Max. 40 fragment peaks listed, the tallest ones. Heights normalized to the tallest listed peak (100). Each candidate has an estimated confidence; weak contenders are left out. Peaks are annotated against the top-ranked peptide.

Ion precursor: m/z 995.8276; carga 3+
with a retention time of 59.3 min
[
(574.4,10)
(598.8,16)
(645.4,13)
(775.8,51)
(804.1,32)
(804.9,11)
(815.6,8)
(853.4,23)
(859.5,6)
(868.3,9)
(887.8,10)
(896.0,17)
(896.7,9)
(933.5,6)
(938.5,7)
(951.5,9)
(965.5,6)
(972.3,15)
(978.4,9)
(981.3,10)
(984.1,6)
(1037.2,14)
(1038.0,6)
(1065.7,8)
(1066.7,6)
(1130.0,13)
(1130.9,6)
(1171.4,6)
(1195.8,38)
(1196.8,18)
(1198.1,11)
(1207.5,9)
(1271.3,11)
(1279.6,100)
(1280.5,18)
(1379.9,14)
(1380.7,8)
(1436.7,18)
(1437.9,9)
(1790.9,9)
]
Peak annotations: 574.4 = y6+, 645.4 = y7+, 1195.8 = y13+, 775.8 = y17++, 804.1 = y18++, 868.3 = y19++, 1037.2 = y23++, 1130.0 = y25++, 1279.6 = y28++, 853.4 = y28+++, 938.5 = y31+++, 1379.9 = b15+, 1436.7 = b16+, 1790.9 = b20+, 981.3 = b22++, 1171.4 = b26++, 896.0 = b20++ or y29+++, 1196.8 = y13+ iso1, 1380.7 = b15+ iso1
ID: GDAGQP[+15.9949]GEKGPP[+15.9949]GAQGPP[+15.9949]GSP[+15.9949]GPLGIAGLTGAR 0.35; alternatively something else 0.65
Measured neutral mass: 2984.461 Da

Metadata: Sample organism: Mus musculus. Sample details: strain: C57BL/6J; material: soleus muscle; treatment: hypergravity. For digestion, trypsin was used. Instrument: LTQ Orbitrap Elite. Fragment masses are of low resolution, good to about 0.5 m/z.